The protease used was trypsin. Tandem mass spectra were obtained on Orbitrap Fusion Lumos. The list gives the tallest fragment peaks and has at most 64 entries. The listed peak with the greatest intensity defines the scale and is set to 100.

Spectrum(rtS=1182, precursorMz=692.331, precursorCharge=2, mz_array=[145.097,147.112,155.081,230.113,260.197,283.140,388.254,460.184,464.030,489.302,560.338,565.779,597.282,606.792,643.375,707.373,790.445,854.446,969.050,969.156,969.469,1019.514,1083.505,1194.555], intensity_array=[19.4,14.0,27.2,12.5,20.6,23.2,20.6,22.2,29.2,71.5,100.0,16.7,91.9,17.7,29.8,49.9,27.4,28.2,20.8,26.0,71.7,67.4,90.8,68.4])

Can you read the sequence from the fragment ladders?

For the precursor at m/z 692.331 in charge state 2+, the neutral mass is 1382.647 Da.

y series, read from the C-terminus, starting from water plus a proton (19.018):
y1 147.112: +128.094 = K
y2 260.197: +113.085 = L/I
y3 388.254: +128.057 = Q
y4 489.302: +101.048 = T
y5 560.338: +71.036 = A
y6 707.373: +147.035 = M(+15.99)
y7 854.446: +147.073 = F
y8 969.469: +115.023 = D
y9 1083.505: +114.036 = N
The gap from the last y ion to the whole peptide (MH+) is 300.15, which corresponds to unidentified residues

The steps fix [300.15]NDFM(ox)ATQLK, where a mass stands for residues that they leave open. Read L as L or I.

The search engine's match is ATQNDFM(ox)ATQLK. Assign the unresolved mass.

ATQ weighs 300.143, for the gap of 300.15.
The whole peptide comes to 1382.650 Da, against 1382.647 measured.

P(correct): 99%
Labelled peaks:
560.34: y5
597.28: y10-H2O^2+
1083.51: y9
969.47: y8
489.30: y4
1019.51: y9-CH4SO
707.37: y6
643.38: y6-CH4SO
854.45: y7
790.45: y7-CH4SO
155.08: b2-H2O
283.14: b3-H2O
260.20: y2
388.25: y3
145.10: a2
147.11: y1
230.11: int(TQ)